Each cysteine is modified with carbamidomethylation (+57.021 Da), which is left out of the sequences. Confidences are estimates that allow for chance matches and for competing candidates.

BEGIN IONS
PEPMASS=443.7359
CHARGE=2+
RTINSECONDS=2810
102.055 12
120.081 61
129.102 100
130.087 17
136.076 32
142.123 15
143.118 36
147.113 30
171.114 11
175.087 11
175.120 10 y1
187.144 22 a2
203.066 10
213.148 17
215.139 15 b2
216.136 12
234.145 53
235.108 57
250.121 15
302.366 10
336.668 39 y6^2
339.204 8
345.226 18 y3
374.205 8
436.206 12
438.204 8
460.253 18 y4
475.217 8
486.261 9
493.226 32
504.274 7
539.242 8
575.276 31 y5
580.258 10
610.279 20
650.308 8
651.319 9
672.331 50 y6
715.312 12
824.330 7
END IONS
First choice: LTPDDIGR (prob. 99%)
Elemental formula: C37H63N11O14 | Monoisotopic mass: 885.4556 Da | Cleavages seen: 5 of 7 | Observed mass: 885.457 Da
Another precursor seems to contribute: DFKLEDSGSDSK, 3+, precursor 443.21. Ions: y1 147.113, y2 234.145, y4 436.206, y5 493.226, y6 580.258, y8 824.330

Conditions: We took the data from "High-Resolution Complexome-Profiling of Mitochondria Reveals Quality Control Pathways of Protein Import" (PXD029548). This sample is of Saccharomyces cerevisiae origin. Sample conditions: material: isolated mitochondria; extract: digitonin-solubilised protein complexes, blue native gel slice; fraction: gel slice 113. The proteins were cleaved with trypsin. Mass spectrometer used: Orbitrap Exploris 480.